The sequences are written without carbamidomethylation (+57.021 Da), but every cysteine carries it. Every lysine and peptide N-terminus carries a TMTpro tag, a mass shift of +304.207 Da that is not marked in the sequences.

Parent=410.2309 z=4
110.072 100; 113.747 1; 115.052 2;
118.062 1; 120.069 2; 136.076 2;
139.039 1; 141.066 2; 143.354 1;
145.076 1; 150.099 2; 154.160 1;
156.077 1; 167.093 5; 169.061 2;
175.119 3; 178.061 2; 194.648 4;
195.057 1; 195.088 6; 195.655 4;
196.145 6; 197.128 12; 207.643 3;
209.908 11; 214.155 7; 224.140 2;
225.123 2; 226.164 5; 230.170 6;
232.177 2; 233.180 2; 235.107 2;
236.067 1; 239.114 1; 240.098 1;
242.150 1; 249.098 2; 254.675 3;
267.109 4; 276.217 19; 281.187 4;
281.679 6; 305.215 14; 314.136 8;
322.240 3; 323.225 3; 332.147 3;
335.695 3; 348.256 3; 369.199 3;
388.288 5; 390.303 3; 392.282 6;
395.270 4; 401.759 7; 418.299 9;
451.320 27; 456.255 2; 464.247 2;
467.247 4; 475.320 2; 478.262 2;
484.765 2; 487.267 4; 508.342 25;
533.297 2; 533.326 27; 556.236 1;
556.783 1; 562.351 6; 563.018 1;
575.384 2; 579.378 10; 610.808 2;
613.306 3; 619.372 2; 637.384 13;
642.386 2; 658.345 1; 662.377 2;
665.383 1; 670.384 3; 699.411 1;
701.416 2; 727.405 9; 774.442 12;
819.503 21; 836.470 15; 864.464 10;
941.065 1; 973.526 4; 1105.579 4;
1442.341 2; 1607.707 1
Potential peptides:
1. IDHGHHEGK 99%
Elemental formula: C59[13C]14H114N18[15N]4O20
Calculated mass: 1636.8931 Da
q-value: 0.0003
Source protein: Alkaline phosphatase (ALPL, A0A9F2WK41)
Position in protein: 335-343
Organism: Python bivittatus
Neutral mass: 1636.894 Da
Order taken from the database: none
Interpreted peaks: 110.072 [Imm-H], 533.326 [b2], 451.320 [y1], 508.342 [y2], 836.470 [a5], 305.215 [whole tag], 637.384 [y3], 774.442 [y4], 864.464 [b5], 727.405 [b4], 418.299 [b1], 195.088 [HG internal], 167.093 [HG-CO internal], 226.164 [y1++], 267.109 [HE internal], 1105.579 [y7], 332.147 [HGH internal], 670.384 [b3], 390.303 [a1], 369.199 [y7+++], 335.695 [b3++], 254.675 [y2++], 619.372 [y3-H2O], 484.765 [y6++], 249.098 [HE-H2O internal], 642.386 [a3], 610.808 [y8++], 456.255 [y5++], 239.114 [HE-CO internal], 556.783 [b7-H2O++], 699.411 [a4]

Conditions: Origin (species): Python bivittatus. Conditions of this sample: material: heart ventricle tissue; mixed: pooled feeding timepoints (TMT multiplex). The digest was prepared with trypsin. The instrument was Q Exactive HF-X. The software merged each recognised isotope cluster into one peak at charge 1.